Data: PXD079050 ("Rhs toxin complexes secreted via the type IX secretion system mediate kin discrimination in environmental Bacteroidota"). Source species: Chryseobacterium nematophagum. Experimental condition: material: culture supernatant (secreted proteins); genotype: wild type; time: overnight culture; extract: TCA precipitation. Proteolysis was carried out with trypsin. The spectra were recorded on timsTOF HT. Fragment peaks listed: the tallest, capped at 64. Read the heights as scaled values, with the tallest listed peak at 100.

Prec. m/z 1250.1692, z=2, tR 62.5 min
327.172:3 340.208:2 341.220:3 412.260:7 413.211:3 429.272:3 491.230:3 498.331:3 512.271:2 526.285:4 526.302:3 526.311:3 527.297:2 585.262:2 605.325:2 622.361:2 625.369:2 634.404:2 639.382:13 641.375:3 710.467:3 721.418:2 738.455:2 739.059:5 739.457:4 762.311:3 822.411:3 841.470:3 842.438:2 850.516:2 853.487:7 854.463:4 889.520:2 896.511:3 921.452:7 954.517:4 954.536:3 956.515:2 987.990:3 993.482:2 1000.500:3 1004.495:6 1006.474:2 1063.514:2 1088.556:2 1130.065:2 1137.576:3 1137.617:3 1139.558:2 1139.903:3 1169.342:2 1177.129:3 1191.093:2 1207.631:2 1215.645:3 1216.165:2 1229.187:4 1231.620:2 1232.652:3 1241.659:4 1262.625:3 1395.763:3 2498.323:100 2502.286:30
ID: none found
Neutral mass: 2498.324 Da